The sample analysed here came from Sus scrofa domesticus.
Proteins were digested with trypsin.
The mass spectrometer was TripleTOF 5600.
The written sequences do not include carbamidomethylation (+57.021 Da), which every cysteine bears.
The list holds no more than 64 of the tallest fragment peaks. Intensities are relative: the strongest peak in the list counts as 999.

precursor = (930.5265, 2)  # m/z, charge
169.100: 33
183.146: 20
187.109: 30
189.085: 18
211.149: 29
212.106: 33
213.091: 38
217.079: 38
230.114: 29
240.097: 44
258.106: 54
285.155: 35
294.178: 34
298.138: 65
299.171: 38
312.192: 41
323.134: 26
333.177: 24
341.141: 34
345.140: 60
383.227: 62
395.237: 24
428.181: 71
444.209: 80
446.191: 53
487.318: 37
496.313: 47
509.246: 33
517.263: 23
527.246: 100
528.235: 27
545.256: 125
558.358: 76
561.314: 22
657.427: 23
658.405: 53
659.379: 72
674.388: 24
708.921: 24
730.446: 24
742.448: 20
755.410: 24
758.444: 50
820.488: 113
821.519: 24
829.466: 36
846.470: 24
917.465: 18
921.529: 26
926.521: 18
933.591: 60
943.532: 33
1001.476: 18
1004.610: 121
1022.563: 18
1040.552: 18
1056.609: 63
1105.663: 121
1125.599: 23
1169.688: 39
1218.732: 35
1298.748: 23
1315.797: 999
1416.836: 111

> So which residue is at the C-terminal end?
Lysine, i.e. K.

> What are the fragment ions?
487.318: y4, 558.358: y5 +A, 657.427: y6 +V, 820.488: y7 +Y, 933.591: y8 +L, 1004.610: y9 +A, 1105.663: y10 +T, 1218.732: y11 +L, 1315.797: y12 +P, 658.405: y12 2+, 1416.836: y13 +T, 708.921: y13 2+, 187.109: b2 +VS, 444.209: b4 +EQ, 545.256: b5 +T, 1040.552: b10, 1298.748: y12-NH3, 169.100: b2-H2O, 298.138: b3-H2O, 527.246: b5-H2O, 528.235: b5-NH3, 1022.563: b10-H2O, 517.263: a5, 921.529: p-H2O 2+, 230.114: QT internal, 240.097: EQ-H2O internal, 258.106: EQ internal, 285.155: VAN internal, 294.178: TPL-H2O internal, 299.171: ANL internal, 312.192: TPL internal, 345.140: SEQ internal, 383.227: PLTA internal, 496.313: PLTAL internal

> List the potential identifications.
VSEQTPLTALYVANLIK, confident

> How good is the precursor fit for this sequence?
The deviation from the calculated m/z of 930.5275 is -1.1 ppm.

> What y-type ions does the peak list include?
y4, y5, y6, y7, y8, y9, y10, y11, y12 and y13.

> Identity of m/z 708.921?
m/z 708.921, ion y13 2+, the last 13 residues (TPLTALYVANLIK), charge 2+.